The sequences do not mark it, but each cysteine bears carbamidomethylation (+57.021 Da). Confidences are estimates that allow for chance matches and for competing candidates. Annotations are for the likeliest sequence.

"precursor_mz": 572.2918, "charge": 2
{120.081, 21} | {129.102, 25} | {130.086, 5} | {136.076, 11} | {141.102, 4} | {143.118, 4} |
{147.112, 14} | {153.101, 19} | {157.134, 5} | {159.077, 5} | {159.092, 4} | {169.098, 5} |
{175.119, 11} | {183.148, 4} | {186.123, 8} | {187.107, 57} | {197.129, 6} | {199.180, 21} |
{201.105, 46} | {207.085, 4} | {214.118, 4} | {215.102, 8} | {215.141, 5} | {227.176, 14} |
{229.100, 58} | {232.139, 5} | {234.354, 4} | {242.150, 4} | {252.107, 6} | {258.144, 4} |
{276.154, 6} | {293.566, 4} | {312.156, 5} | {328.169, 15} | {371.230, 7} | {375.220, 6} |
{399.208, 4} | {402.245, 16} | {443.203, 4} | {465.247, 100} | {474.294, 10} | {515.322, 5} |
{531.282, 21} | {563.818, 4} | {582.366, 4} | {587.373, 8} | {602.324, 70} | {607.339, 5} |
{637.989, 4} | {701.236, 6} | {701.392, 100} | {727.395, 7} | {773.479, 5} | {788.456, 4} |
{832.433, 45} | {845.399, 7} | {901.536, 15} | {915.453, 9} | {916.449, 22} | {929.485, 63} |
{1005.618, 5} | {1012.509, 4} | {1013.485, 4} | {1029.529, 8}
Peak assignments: 175.119 y(1) | 232.139 y(2) | 402.245 y(4) | 531.282 y(5) | 602.324 y(6) | 701.392 y(7) | 832.433 y(8) | 929.485 y(9) | 465.247 y(9)^2+ | 215.102 b(2) | 312.156 b(3) | 187.107 a(2) | 197.129 internal VP | 201.105 internal PM-CO | 229.100 internal PM | 328.169 internal VPM | 399.208 internal PMVA
Possible sequences: {"DVPMVAEGLGR": "high"}
Modified residues: none; Elemental formula: C48H82N14O16S; Mass error: -5.5 ppm; Backbone bonds with an ion: 8 of 10; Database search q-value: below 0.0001; Measured neutral mass: 1142.569 Da; Stretches of unproven order: D1-V2, G8-L9
Probable co-eluting peptide: KLEPISNDDLLVVEK (3+, m/z 571.32): 147.112 y(1) | 276.154 y(2) | 371.230 b(3) | 375.220 y(3) | 474.294 y(4) | 587.373 y(5)

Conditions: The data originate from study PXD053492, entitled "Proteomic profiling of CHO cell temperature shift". Origin (species): Cricetulus griseus. Experimental condition: strain: CHO-K1 (monoclonal antibody producing); material: cells; medium: SFM-II; treatment: temperature shift to 31 °C. Digestion enzyme: trypsin. Instrument = Orbitrap Eclipse; fragmentation = HCD.